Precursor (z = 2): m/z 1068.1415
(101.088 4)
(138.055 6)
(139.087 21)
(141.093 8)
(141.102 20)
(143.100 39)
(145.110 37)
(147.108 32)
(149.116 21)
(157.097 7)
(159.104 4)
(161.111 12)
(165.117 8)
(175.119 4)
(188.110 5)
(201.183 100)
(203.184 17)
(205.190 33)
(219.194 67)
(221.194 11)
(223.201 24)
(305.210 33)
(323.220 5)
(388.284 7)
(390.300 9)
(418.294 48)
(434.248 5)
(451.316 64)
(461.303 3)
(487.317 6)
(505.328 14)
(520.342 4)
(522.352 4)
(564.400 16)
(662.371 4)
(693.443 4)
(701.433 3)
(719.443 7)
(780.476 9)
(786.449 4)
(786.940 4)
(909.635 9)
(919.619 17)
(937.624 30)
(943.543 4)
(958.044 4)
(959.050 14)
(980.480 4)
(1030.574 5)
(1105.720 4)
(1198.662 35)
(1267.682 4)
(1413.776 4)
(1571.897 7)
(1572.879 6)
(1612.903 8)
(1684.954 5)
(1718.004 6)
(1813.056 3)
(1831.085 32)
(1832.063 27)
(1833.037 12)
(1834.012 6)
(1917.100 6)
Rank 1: [+304.2054]-LSK[+304.2054]PASYSEIK[+304.2054] (confidence 0.99)
Chemical formula: C76[13C]21H163N22[15N]3O27; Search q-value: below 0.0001; Observed mass: 2134.268 Da
Peak identities: [(305.210, "tag ion"), (390.300, "a1"), (418.294, "b1"), (451.316, "y1"), (487.317, "b2-H2O"), (505.328, "b2"), (564.400, "y2"), (693.443, "y3"), (780.476, "y4"), (786.449, "b9^2"), (909.635, "a3"), (919.619, "b3-H2O"), (937.624, "b3"), (943.543, "y5"), (1030.574, "y6"), (1105.720, "b5"), (1198.662, "y8"), (1571.897, "b9"), (1684.954, "b10"), (1718.004, "y10")]

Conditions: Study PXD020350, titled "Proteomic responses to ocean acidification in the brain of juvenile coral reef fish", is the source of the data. Derived from Acanthochromis polyacanthus. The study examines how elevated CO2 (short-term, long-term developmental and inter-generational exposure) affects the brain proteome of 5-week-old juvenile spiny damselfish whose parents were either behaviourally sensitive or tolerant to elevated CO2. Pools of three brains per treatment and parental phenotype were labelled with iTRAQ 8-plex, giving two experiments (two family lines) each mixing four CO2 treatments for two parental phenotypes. Conditions of this sample: material: whole brain; time: juvenile, 5 weeks old; extract: protein, tryptic peptides, SCX fractionated; mixed channels: control and elevated CO2 (short-term, long-term, inter-generational) for sensitive and tolerant parental phenotypes. Protease: trypsin. The spectra were recorded on Q Exactive HF.